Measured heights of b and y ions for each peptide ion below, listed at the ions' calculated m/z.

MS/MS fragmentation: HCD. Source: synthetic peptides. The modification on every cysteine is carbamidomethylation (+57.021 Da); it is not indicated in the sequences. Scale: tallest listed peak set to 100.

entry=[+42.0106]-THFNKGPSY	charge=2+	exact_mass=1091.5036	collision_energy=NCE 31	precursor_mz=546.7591
182.081 [10] (y1); 269.113 [5] (y2); 281.124 [58] (b2); 364.180 [4] (b6^2)
366.166 [24] (y3); 412.706 [10] (b7^2); 423.187 [17] (y4); 428.193 [16] (b3)
456.222 [8] (b8^2); 475.230 [100] (y8^2); 542.236 [12] (b4); 551.282 [18] (y5)
665.325 [37] (y6); 670.331 [6] (b5); 727.352 [10] (b6); 812.394 [56] (y7)
911.437 [3] (b8); 949.453 [6] (y8)

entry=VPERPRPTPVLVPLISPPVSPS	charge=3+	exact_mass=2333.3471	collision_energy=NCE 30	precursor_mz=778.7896
197.128 [1] (b2); 203.103 [100] (y2); 290.135 [31] (y3); 482.272 [2] (b4)
486.256 [3] (y5); 583.309 [33] (y6); 621.870 [4] (b11^2); 670.341 [4] (y7)
671.404 [24] (b12^2); 719.930 [2] (b13^2); 776.472 [16] (b14^2); 833.014 [23] (b15^2)
876.530 [58] (b16^2); 973.583 [1] (b18^2); 1023.117 [18] (b19^2); 1066.633 [30] (b20^2)

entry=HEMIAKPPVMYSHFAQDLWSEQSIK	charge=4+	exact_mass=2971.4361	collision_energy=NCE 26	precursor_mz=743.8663
147.113 [28] (y1); 260.197 [9] (y2); 267.109 [38] (b2); 347.229 [12] (y3)
398.149 [25] (b3); 404.213 [41] (b7^2); 475.287 [12] (y4); 502.273 [9] (b9^2)
507.916 [12] (b13^3); 511.233 [25] (b4); 556.939 [19] (b14^3); 580.618 [25] (b15^3)
582.270 [38] (b5); 604.330 [9] (y5); 623.304 [9] (b16^3); 661.647 [100] (b17^3)
690.331 [16] (y17^3); 691.362 [56] (y6); 692.841 [6] (b12^2); 699.341 [19] (b18^3)
710.365 [31] (b6); 755.033 [59] (y19^3); 761.371 [31] (b13^2); 834.905 [6] (b14^2)
859.105 [6] (y22^3); 870.423 [16] (b15^2); 877.441 [62] (y7); 902.785 [22] (y23^3)
945.800 [6] (y24^3); 985.459 [6] (y16^2); 990.525 [19] (y8); 991.966 [12] (b17^2)
1034.994 [12] (y17^2); 1048.508 [16] (b18^2); 1083.520 [28] (y18^2); 1105.552 [25] (y9)
1132.046 [16] (y19^2); 1233.611 [12] (y10); 1304.648 [12] (y11); 1451.717 [3] (y12)

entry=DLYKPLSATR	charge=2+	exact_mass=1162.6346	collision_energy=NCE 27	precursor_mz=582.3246
229.118 [20] (b2); 386.737 [20] (y7^2); 392.182 [12] (b3); 468.269 [16] (y8^2)
524.811 [12] (y9^2); 644.373 [100] (y6); 772.468 [12] (y7); 935.531 [8] (y8)

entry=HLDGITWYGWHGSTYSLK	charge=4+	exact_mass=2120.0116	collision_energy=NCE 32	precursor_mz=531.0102
147.113 [27] (y1); 251.150 [22] (b2); 260.197 [7] (y2); 319.169 [7] (b6^2)
347.229 [7] (y3); 366.177 [9] (b3); 423.199 [42] (b4); 433.544 [4] (y11^3)
446.730 [32] (y8^2); 522.251 [5] (b9^2); 536.283 [58] (b5); 539.769 [6] (y9^2)
568.280 [45] (y10^2); 611.340 [3] (y5); 637.330 [23] (b6); 649.812 [100] (y11^2)
698.372 [10] (y6); 742.852 [30] (y12^2); 755.393 [39] (y7); 793.375 [11] (y13^2)
823.410 [7] (b7); 892.452 [22] (y8); 1078.532 [3] (y9); 1135.553 [10] (y10)
1298.616 [6] (y11)

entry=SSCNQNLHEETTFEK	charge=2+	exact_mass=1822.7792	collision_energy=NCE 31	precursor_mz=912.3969
147.113 [46] (y1); 175.071 [9] (b2); 276.155 [43] (y2); 335.102 [10] (b3)
423.224 [39] (y3); 449.145 [16] (b4); 524.271 [33] (y4); 577.203 [18] (b5)
600.241 [9] (b10^2); 625.319 [35] (y5); 691.246 [11] (b6); 701.289 [5] (b12^2)
745.350 [18] (y12^2); 754.362 [36] (y6); 804.331 [19] (b7); 825.365 [31] (y13^2)
868.881 [15] (y14^2); 883.404 [53] (y7); 941.389 [27] (b8); 1020.463 [100] (y8)
1070.432 [22] (b9); 1133.547 [33] (y9); 1199.475 [25] (b10); 1247.590 [45] (y10)
1300.522 [12] (b11); 1375.649 [10] (y11); 1401.570 [12] (b12); 1489.692 [16] (y12)
1677.681 [13] (b14)

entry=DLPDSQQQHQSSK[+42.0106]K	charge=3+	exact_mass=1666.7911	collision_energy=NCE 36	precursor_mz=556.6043
147.113 [23] (y1); 229.118 [19] (b2); 317.218 [29] (y2); 378.704 [10] (y6^2)
404.250 [21] (y3); 442.733 [1] (y7^2); 491.282 [50] (y4); 506.762 [8] (y8^2)
614.307 [83] (y10^2); 619.341 [36] (y5); 671.821 [100] (y11^2); 720.347 [74] (y12^2)
756.400 [51] (y6); 884.458 [19] (y7); 1012.517 [17] (y8); 1227.608 [5] (y10)
1342.635 [6] (y11)

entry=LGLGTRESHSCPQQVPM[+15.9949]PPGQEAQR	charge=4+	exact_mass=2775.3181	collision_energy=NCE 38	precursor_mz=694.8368
171.113 [3] (b2); 175.119 [14] (y1); 374.215 [8] (y3); 393.199 [16] (y7^2)
441.725 [39] (y8^2); 475.230 [4] (b13^3); 476.254 [6] (b9^2); 503.257 [6] (y4)
519.770 [6] (b10^2); 563.769 [3] (y10^2); 599.785 [26] (b11^2); 613.303 [3] (y11^2)
648.312 [6] (b12^2); 688.337 [23] (y6); 712.341 [44] (b13^2); 776.370 [53] (b14^2)
785.390 [57] (y7); 814.442 [7] (b8); 825.904 [15] (b15^2); 882.443 [100] (y8)
951.501 [14] (b9); 1029.478 [4] (y9); 1038.533 [10] (b10); 1126.531 [6] (y10)
1198.563 [16] (b11)